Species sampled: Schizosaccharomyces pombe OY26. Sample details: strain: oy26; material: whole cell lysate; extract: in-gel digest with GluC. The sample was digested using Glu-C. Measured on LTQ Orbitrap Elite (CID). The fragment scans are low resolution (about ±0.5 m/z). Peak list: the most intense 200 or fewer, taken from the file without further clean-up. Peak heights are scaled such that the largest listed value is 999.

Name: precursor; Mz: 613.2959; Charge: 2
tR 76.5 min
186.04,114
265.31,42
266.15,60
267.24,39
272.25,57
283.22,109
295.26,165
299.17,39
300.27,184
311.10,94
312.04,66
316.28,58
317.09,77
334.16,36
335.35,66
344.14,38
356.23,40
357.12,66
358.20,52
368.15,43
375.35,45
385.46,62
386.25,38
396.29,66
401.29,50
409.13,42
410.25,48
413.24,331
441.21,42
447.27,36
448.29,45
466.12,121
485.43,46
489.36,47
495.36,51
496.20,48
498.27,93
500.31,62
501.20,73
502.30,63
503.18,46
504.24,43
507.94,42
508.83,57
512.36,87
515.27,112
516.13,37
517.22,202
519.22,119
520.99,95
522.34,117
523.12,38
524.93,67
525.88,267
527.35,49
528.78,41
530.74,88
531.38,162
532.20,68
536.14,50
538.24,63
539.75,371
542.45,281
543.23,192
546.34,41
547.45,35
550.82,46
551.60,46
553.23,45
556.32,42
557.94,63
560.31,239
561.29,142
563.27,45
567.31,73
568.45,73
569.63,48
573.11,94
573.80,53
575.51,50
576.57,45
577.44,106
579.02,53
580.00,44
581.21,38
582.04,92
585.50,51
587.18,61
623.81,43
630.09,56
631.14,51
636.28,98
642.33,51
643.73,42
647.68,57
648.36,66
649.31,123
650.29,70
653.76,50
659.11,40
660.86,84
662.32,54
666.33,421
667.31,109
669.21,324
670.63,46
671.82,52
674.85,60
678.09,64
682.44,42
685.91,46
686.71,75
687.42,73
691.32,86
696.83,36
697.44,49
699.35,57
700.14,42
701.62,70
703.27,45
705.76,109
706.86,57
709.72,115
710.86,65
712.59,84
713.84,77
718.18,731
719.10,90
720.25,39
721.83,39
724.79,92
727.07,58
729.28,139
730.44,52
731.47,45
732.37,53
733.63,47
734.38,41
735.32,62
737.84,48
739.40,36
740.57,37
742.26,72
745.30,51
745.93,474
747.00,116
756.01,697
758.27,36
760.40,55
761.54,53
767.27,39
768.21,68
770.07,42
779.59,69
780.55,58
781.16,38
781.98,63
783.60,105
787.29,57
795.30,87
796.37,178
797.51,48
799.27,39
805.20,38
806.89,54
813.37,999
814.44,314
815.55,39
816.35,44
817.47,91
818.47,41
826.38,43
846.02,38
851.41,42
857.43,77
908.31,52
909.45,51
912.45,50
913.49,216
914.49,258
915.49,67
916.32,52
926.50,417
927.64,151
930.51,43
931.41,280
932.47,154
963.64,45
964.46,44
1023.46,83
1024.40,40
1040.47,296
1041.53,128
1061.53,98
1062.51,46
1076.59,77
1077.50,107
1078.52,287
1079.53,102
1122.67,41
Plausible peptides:
- NANLFKENFE, 99%
Error: -0.2 ppm
Share of listed intensity explained: 35%
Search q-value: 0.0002
From protein: Ran-specific GTPase-activating protein 1 (sbp1, Q09717)
Protein positions: 193-202
Protein's organism: Schizosaccharomyces pombe
Measured neutral mass: 1224.577 Da
Order taken from the database: N1-A2
Peak assignments: 186.04: b2; 283.22: b3-17; 295.26: y2; 300.27: b3; 396.29: b4-17; 413.24: b4; 520.99: y8^2; 538.24: y4; 539.75: b9^2; 560.31: b5; 648.36: y5-18; 649.31: y5-17; 650.29: y5-17 iso1; 666.33: y5; 667.31: y5 iso1; 796.37: y6-17; 797.51: y6-17 iso1; 813.37: y6; 814.44: y6 iso1; 817.47: b7; 818.47: b7 iso1; 913.49: b8-18; 914.49: b8-17; 915.49: b8-17 iso1; 926.50: y7; 927.64: y7 iso1; 931.41: b8; 932.47: b8 iso1; 1023.46: y8-17; 1024.40: y8-17 iso1; 1040.47: y8; 1041.53: y8 iso1; 1061.53: b9-17; 1062.51: b9-17 iso1; 1078.52: b9; 1079.53: b9 iso1